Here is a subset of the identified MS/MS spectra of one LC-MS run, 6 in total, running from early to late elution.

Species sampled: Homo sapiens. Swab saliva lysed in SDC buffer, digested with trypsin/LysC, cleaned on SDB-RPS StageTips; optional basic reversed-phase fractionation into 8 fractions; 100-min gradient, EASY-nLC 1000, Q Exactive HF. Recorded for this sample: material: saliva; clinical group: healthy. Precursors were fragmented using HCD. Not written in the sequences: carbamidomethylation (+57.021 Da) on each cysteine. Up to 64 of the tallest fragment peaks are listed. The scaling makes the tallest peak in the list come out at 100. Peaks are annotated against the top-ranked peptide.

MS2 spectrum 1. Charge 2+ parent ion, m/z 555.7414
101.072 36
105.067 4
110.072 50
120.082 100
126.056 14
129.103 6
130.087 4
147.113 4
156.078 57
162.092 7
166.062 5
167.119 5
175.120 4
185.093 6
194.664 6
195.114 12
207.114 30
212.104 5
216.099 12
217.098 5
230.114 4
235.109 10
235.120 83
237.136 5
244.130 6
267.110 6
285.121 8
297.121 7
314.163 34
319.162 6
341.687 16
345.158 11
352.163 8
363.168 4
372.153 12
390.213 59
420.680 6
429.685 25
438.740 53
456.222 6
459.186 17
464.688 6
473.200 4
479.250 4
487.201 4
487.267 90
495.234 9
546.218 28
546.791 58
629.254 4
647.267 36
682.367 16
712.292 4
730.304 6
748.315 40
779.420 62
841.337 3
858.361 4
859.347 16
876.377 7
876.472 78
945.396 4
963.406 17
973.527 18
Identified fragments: y_1 at 156.078, y_2 at 285.121, y_3 at 372.153, y_4 at 459.186, y_5 at 546.218, y_6 at 647.267, y_7 at 748.315, y_8 at 876.377, y_9 at 963.406, b_2 at 235.109, b_3 at 363.168, y_2-H2O at 267.110, y_6-H2O at 629.254, y_7-H2O at 730.304, y_8-H2O at 858.361, y_8-NH3 at 859.347, y_8-H2O++ at 429.685, y_9-H2O at 945.396, y_9-H2O++ at 473.200, b_2-H2O at 217.098, b_3-H2O at 345.158, a_2 at 207.114, imm(Q) at 101.072, imm(H) at 110.072, imm(F) at 120.082
Top hit: FSQTTSSSQ[Deamidated]H
Probability: 0.99
Alternatives: none close
Formula: C45H67N13O20
Monoisotopic mass: 1109.4625 Da
Cleavages seen: 9 of 9

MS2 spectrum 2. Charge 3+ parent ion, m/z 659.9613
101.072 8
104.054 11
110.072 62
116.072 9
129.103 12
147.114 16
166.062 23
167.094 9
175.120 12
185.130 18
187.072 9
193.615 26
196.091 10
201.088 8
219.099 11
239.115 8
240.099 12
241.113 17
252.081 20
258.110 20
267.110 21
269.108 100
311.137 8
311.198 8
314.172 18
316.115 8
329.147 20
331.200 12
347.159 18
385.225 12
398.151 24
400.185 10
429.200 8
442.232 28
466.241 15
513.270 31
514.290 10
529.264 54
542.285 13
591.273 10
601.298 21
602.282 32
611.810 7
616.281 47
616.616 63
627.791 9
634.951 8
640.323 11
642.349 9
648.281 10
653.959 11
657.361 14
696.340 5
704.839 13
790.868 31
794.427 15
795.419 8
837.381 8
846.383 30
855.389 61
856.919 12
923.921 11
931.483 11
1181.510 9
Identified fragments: y_6 at 529.264, y_7 at 657.361, y_8 at 794.427, y_9 at 931.483, y_9++ at 466.241, y_12++ at 611.810, y_13++ at 640.323, y_14++ at 704.839, y_16++ at 790.868, y_17++ at 855.389, y_18++ at 923.921, y_18+++ at 616.281, b_2 at 269.108, b_3 at 398.151, y_2-H2O at 187.072, y_17-H2O++ at 846.383, a_2 at 241.113, precursor-H2O+++ at 653.959, int HE-CO at 239.115, int HE at 267.110, int PGHH at 429.200, imm(M) at 104.054, imm(H) at 110.072, y_18+++ 13C at 616.616
Top hit: MHEGDEGPGHHHKPGLGEG
Probability: 0.99
Alternatives: none close
Formula: C82H120N28O28S
Monoisotopic mass: 1976.8548 Da
Cleavages seen: 10 of 18

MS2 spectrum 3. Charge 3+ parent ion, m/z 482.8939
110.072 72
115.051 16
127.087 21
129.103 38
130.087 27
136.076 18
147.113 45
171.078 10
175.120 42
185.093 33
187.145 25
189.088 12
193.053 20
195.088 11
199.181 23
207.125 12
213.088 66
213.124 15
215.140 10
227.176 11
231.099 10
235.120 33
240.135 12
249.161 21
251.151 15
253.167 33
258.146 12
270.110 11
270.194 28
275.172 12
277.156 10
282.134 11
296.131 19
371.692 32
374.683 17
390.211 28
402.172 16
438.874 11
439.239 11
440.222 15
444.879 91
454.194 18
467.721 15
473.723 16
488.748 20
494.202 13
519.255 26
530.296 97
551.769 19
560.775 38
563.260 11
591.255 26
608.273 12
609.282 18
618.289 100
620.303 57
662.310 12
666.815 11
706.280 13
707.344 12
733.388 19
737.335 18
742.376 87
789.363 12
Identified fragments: y_1 at 147.113, y_3 at 275.172, y_6 at 530.296, y_8 at 742.376, y_8++ at 371.692, y_9++ at 440.222, y_10++ at 488.748, y_12++ at 560.775, y_13++ at 618.289, y_14++ at 666.815, y_14+++ at 444.879, b_2 at 115.051, y_1-H2O at 129.103, y_1-NH3 at 130.087, y_3-NH3 at 258.146, y_12-H2O++ at 551.769, y_13-H2O++ at 609.282, int GPD at 270.110, int PDGSP at 454.194, int PDGSPH at 591.255, imm(H) at 110.072
Top hit: GGPDGSPHPDPSAGAK
Probability: 0.99
Alternatives: none close
Formula: C60H91N19O23
Monoisotopic mass: 1445.6535 Da
Cleavages seen: 9 of 15

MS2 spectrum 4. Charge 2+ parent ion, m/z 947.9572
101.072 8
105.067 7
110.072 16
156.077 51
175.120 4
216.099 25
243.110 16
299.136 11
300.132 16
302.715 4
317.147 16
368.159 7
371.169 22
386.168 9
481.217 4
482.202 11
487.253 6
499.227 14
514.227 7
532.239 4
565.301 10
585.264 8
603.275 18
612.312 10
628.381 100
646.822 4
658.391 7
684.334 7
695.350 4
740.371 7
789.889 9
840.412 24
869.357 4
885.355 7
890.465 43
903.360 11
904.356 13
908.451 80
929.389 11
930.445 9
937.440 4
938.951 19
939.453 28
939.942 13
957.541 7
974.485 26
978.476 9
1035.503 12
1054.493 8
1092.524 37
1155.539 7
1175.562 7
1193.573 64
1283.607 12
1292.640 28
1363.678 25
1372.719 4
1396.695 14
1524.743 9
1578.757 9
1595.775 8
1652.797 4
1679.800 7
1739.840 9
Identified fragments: y_1 at 156.077, y_2 at 243.110, y_3 at 300.132, y_4 at 371.169, y_5 at 499.227, y_6 at 612.312, y_7 at 740.371, y_9 at 978.476, y_10 at 1035.503, y_11 at 1092.524, y_12 at 1193.573, y_13 at 1292.640, y_13++ at 646.822, y_14 at 1363.678, y_16 at 1578.757, y_16++ at 789.889, y_17++ at 840.412, b_2 at 216.099, b_3 at 317.147, b_5 at 532.239, b_6 at 603.275, b_11 at 1054.493, b_12 at 1155.539, b_13 at 1283.607, b_14 at 1396.695, b_15 at 1524.743, b_16 at 1595.775, b_17 at 1652.797, b_18 at 1739.840, y_5-H2O at 481.217, y_5-NH3 at 482.202, y_12-H2O at 1175.562, b_3-H2O at 299.136, b_4-H2O at 386.168, b_5-H2O at 514.227, b_6-H2O at 585.264, b_7-H2O at 684.334, precursor-H2O++ at 938.951, precursor-NH3++ at 939.453, imm(Q) at 101.072, imm(H) at 110.072
Top hit: SQTSQAVTGGHTQIQAGSH
Probability: 0.99
Alternatives: none close
Formula: C76H123N27O30
Monoisotopic mass: 1893.8929 Da
Cleavages seen: 16 of 18

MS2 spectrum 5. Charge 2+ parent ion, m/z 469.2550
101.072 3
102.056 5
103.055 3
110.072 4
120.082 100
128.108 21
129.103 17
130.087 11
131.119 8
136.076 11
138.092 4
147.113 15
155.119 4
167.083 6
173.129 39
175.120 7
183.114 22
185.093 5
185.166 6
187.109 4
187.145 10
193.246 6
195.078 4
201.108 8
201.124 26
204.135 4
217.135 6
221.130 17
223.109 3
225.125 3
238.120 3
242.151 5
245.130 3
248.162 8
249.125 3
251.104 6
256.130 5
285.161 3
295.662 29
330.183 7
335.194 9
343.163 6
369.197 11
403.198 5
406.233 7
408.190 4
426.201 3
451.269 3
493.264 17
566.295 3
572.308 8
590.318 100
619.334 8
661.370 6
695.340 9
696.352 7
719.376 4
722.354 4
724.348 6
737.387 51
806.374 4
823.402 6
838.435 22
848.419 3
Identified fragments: y_1 at 147.113, y_2 at 248.162, y_3 at 335.194, y_4 at 406.233, y_5 at 493.264, y_6 at 590.318, y_6++ at 295.662, y_7 at 737.387, y_7++ at 369.197, y_8 at 838.435, b_2 at 201.124, y_1-H2O at 129.103, y_1-NH3 at 130.087, y_6-H2O at 572.308, y_7-H2O at 719.376, b_2-H2O at 183.114, b_3-H2O at 330.183, a_2 at 173.129, int PS-H2O at 167.083, int PS at 185.093, int FP-CO at 217.135, int TF-CO at 221.130, int PSA-H2O at 238.120, int FP at 245.130, int TF at 249.125, int PSA at 256.130, int PSAS at 343.163, int FPSA at 403.198, imm(F) at 120.082
Top hit: VTFPSASTK
Probability: 0.99
Alternatives: none close
Formula: C42H68N10O14
Monoisotopic mass: 936.4916 Da
Cleavages seen: 8 of 8

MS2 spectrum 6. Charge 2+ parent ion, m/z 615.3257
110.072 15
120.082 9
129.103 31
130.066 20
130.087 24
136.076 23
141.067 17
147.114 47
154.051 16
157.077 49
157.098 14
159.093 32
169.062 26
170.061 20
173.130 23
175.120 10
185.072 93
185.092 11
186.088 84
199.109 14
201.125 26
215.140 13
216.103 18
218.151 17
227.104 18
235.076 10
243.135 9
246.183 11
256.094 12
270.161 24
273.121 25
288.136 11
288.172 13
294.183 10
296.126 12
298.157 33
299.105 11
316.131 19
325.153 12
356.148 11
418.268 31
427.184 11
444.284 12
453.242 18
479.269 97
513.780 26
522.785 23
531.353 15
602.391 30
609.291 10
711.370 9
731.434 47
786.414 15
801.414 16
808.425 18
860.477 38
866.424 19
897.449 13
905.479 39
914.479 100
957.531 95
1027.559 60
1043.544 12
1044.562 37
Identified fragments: y_1 at 147.114, y_2 at 218.151, y_4 at 418.268, y_5 at 531.353, y_6 at 602.391, y_7 at 731.434, y_8 at 860.477, y_9 at 957.531, y_9++ at 479.269, y_10 at 1044.562, y_10++ at 522.785, b_2 at 186.088, b_3 at 273.121, y_1-H2O at 129.103, y_1-NH3 at 130.087, y_2-NH3 at 201.125, y_10-H2O++ at 513.780, b_2-NH3 at 169.062, b_3-NH3 at 256.094, int SP-CO at 157.098, int SP at 185.092, int PE-CO at 199.109, int PE at 227.104, int PEE at 356.148, int PEEA at 427.184
Top hit: ANSPEEAISLAK
Probability: 0.99
Alternatives: none close
Formula: C52H88N14O20
Monoisotopic mass: 1228.6299 Da
Cleavages seen: 9 of 11